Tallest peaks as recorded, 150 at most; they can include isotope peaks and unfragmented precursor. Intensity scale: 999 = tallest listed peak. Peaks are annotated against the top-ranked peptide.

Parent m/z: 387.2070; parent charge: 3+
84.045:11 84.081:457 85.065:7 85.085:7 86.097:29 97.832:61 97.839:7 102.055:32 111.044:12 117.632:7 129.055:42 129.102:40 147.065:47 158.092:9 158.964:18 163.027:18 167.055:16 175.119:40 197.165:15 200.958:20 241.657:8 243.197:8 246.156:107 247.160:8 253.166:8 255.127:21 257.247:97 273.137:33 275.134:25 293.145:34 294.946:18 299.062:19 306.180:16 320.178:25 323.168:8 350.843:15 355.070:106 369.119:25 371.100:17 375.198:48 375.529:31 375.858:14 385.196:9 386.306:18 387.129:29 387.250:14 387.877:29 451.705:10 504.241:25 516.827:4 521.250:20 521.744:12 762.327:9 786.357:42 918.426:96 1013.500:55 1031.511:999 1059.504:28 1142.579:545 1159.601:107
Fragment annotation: 84.045: imm. E-H2O, 84.081: imm. K-NH3, 85.085: imm. K-NH3 iso1, 86.097: imm. L/I, 102.055: imm. E, 158.092: y1-NH3+, 175.119: y1+, 246.156: y2+, 247.160: y2+ iso1, 320.178: b5-NH3++, 375.198: y3+, 504.241: y4+, 762.327: y6+, 918.426: y7+, 1013.500: y8-H2O+, 1031.511: y8+, 1159.601: precursor+
Suggested sequence: KLREEEEAR
Assignment confidence: 99%
Could also be: none in contention
Elemental formula: C47H82N16O18; Precursor mass error: -0.1 ppm; Intensity explained: 57%; Cleavages seen: 7 of 8; Protein's organism: Flavobacterium johnsoniae; Neutral mass: 1158.599 Da; Order not fixed by the main ion series: none

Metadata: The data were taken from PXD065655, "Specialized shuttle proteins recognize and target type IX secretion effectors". Organism of origin: Flavobacterium johnsoniae. Conditions of this sample: strain: CJ1827 (streptomycin-resistant derivative of ATCC 17061); material: cell lysate; medium: Casitone Yeast Extract (CYE); extract: anti-GFP co-immunoprecipitation after DSSO cross-linking. Digest: trypsin. Mass spectrometer used: Q Exactive Plus. Fragment m/z values are singly charged equivalents where a charge could be assigned, and as recorded otherwise.